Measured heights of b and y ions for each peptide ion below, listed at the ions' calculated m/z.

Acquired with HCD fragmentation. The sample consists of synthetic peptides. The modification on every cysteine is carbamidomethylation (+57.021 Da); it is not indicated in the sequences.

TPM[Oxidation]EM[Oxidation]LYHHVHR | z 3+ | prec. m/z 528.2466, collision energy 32
• 175.119:71 <y1>
• 199.108:44 <b2>
• 274.656:82 <y4^2>
• 312.178:46 <y2>
• 343.186:32 <y5^2>
• 411.246:62 <y3>
• 548.305:100 <y4>
• 554.777:25 <y8^2>
• 619.298:56 <y9^2>
• 685.364:38 <y5>
• 692.816:25 <y10^2>
• 848.427:17 <y6>
• 898.369:12 <b7>

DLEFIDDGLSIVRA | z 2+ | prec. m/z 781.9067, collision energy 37
• 229.118:100 <b2>
• 246.156:14 <y2>
• 345.224:12 <y3>
• 358.161:81 <b3>
• 458.309:10 <y4>
• 505.229:9 <b4>
• 545.341:27 <y5>
• 658.425:8 <y6>
• 715.446:90 <y7>
• 830.473:48 <y8>
• 945.500:90 <y9>
• 1058.584:50 <y10>
• 1205.652:39 <y11>
• 1334.695:8 <y12>

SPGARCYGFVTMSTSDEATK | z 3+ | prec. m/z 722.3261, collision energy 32
• 147.113:13 <y1>
• 185.092:3 <b2>
• 248.160:14 <y2>
• 319.198:7 <y3>
• 425.187:7 <b8^2>
• 448.240:15 <y4>
• 498.721:41 <b9^2>
• 548.256:26 <b10^2>
• 563.267:7 <y5>
• 598.779:6 <b11^2>
• 650.299:24 <y6>
• 751.347:28 <y7>
• 838.379:100 <y8>
• 849.367:29 <b8>
• 969.419:45 <y9>
• 996.436:80 <b9>
• 1070.467:57 <y10>
• 1095.504:17 <b10>
• 1169.535:6 <y11>
• 1196.552:6 <b11>

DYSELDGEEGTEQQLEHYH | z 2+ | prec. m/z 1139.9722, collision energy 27
• 156.077:67 <y1>
• 279.098:55 <b2>
• 319.140:47 <y2>
• 366.130:35 <b3>
• 456.199:72 <y3>
• 495.172:59 <b4>
• 585.242:62 <y4>
• 608.256:46 <b5>
• 698.326:64 <y5>
• 723.283:35 <b6>
• 778.834:47 <y13^2>
• 826.384:30 <y6>
• 836.348:51 <y14^2>
• 892.890:71 <y15^2>
• 909.347:31 <b8>
• 954.443:36 <y7>
• 957.411:23 <y16^2>
• 1000.927:62 <y17^2>
• 1038.390:17 <b9>
• 1082.459:26 <y18^2>
• 1083.485:53 <y8>
• 1241.555:100 <y10>
• 1370.597:43 <y11>
• 1556.661:17 <y13>

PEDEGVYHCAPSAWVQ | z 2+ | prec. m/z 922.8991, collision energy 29
• 147.076:100 <y1>
• 227.103:21 <b2>
• 246.145:95 <y2>
• 342.130:32 <b3>
• 432.224:17 <y3>
• 471.172:17 <b4>
• 503.261:2 <y4>
• 528.194:13 <b5>
• 579.730:22 <b10^2>
• 627.262:19 <b6>
• 628.256:10 <b11^2>
• 671.772:28 <b12^2>
• 687.346:28 <y6>
• 707.291:90 <b13^2>
• 758.383:8 <y7>
• 790.325:11 <b7>
• 800.330:69 <b14^2>
• 849.865:42 <b15^2>
• 918.414:3 <y8>
• 927.384:26 <b8>
• 1055.473:10 <y9>
• 1087.415:31 <b9>
• 1158.452:91 <b10>
• 1218.536:11 <y10>
• 1255.505:5 <b11>
• 1342.537:11 <b12>
• 1374.626:9 <y12>
• 1413.574:93 <b13>
• 1503.669:3 <y13>
• 1599.653:48 <b14>
• 1618.695:4 <y14>
• 1698.722:18 <b15>

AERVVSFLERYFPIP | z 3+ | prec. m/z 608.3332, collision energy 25
• 116.071:33 <y1>
• 229.155:1 <y2>
• 326.207:1 <y3>
• 395.216:1 <b7^2>
• 451.758:1 <b8^2>
• 473.276:1 <y4>
• 594.330:1 <b10^2>
• 675.862:10 <b11^2>
• 749.396:41 <b12^2>
• 789.425:1 <b7>
• 797.922:2 <b13^2>
• 854.464:100 <b14^2>

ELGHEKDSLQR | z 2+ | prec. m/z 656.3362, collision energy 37
• 175.119:39 <y1>
• 303.178:5 <y2>
• 416.262:8 <y3>
• 437.214:15 <b4>
• 503.294:78 <y4>
• 506.762:42 <y8^2>
• 535.273:40 <y9^2>
• 566.257:8 <b5>
• 591.815:14 <y10^2>
• 618.321:44 <y5>
• 746.416:88 <y6>
• 809.379:4 <b7>
• 875.458:100 <y7>
• 896.411:5 <b8>
• 1012.517:9 <y8>
• 1069.538:26 <y9>

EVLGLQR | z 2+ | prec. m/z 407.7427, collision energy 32
• 175.119:15 <y1>
• 229.118:9 <b2>
• 293.687:4 <y5^2>
• 303.178:15 <y2>
• 416.262:12 <y3>
• 473.283:100 <y4>
• 586.367:67 <y5>
• 685.436:2 <y6>

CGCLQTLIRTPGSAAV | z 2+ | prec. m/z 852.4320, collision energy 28
• 118.086:4 <y1>
• 189.123:8 <y2>
• 218.059:13 <b2>
• 260.160:2 <y3>
• 378.090:100 <b3>
• 491.174:20 <b4>
• 501.267:38 <y6>
• 551.778:3 <b9^2>
• 602.302:16 <b10^2>
• 602.314:16 <y7>
• 619.233:16 <b5>
• 679.339:4 <b12^2>
• 720.280:7 <b6>
• 722.855:6 <b13^2>
• 758.416:66 <y8>
• 793.893:5 <b15^2>
• 833.364:7 <b7>
• 871.500:45 <y9>
• 946.448:5 <b8>
• 984.584:30 <y10>
• 1085.631:60 <y11>
• 1102.550:17 <b9>
• 1203.597:37 <b10>
• 1213.690:43 <y12>
• 1326.774:21 <y13>
• 1357.672:4 <b12>
• 1444.703:4 <b13>
• 1486.805:4 <y14>
• 1515.741:2 <b14>

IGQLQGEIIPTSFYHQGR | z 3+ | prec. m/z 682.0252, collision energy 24
• 171.113:7 <b2>
• 175.119:4 <y1>
• 232.140:3 <y2>
• 249.133:3 <y4^2>
• 299.171:77 <b3>
• 360.199:5 <y3>
• 404.198:2 <y6^2>
• 412.255:26 <b4>
• 447.714:2 <y7^2>
• 497.258:9 <y4>
• 540.314:21 <b5>
• 546.765:100 <y9^2>
• 603.307:29 <y10^2>
• 659.849:15 <y11^2>
• 724.370:14 <y12^2>
• 726.378:11 <b7>
• 752.881:100 <y13^2>
• 807.390:9 <y6>
• 816.910:63 <y14^2>
• 839.462:22 <b8>
• 873.452:57 <y15^2>
• 894.422:7 <y7>
• 937.481:6 <y16^2>
• 952.546:22 <b9>
• 965.992:26 <y17^2>
• 995.469:6 <y8>
• 1092.522:77 <y9>
• 1205.606:5 <y10>

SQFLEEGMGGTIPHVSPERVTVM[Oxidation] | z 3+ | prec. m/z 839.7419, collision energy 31
• 166.053:3 <y1>
• 216.098:100 <b2>
• 363.166:49 <b3>
• 476.250:7 <b4>
• 585.800:4 <y10^2>
• 621.339:2 <y5>
• 634.327:18 <y11^2>
• 769.903:3 <y14^2>
• 798.414:9 <y15^2>
• 847.434:7 <y7>
• 863.934:3 <y16^2>
• 892.445:15 <y17^2>
• 934.466:24 <y8>
• 956.966:12 <y18^2>
• 1021.488:13 <y19^2>
• 1033.535:9 <y9>
• 1078.030:8 <y20^2>
• 1151.564:8 <y21^2>
• 1267.646:18 <y11>